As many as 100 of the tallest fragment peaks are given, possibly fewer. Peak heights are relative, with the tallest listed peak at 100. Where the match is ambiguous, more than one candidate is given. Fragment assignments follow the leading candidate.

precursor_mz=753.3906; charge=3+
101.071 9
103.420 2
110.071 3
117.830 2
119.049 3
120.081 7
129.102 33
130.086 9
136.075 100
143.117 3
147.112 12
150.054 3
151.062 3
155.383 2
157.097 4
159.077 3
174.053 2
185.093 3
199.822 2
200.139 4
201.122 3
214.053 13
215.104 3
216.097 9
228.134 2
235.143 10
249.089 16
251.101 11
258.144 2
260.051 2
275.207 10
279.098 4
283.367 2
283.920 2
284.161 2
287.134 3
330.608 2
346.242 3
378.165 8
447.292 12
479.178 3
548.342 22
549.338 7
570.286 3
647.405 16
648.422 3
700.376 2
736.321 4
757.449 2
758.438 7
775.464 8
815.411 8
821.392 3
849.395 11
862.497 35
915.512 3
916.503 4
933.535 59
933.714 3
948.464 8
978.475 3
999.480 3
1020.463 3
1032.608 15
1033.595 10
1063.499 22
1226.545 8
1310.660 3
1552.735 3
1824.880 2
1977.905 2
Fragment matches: 101.071 [Q immonium] | 129.102 [y1-H2O] | 130.086 [y1-NH3] | 136.075 [Y immonium] | 147.112 [y1] | 159.077 [int. AS] | 185.093 [b2-CH4SO] | 200.139 [int. AK] | 201.122 [int. VT] | 215.104 [int. VD] | 216.097 [int. SQ] | 228.134 [int. QV] | 249.089 [b2] | 251.101 [int. DY-CO] | 258.144 [int. EK] | 275.207 [y2] | 279.098 [int. DY] | 287.134 [int. ASQ] | 346.242 [y3] | 378.165 [int. VDY] | 447.292 [y4] | 479.178 [b4] | 548.342 [y5] | 647.405 [y6] | 736.321 [b6] | 757.449 [y7-H2O] | 758.438 [y7-NH3] | 775.464 [y7] | 849.395 [b7] | 862.497 [y8] | 915.512 [y9-H2O] | 916.503 [y9-NH3] | 933.535 [y9] | 948.464 [b8] | 1032.608 [y10] | 1063.499 [b9] | 1226.545 [b10]
Top candidate: TM[Oxidation]TEKEIVDYVASQVTTAKK
ID confidence: 0.99
Could also be: none found
Modifications: oxidation on M2; Formula: C97H164N24O35S; Calculated mass: 2257.1512 Da; Error: -0.5 ppm; Explained intensity: 79%; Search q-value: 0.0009; Neutral mass: 2257.150 Da

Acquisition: Protein digestion was performed with trypsin. Instrument = Q Exactive; fragmentation = HCD.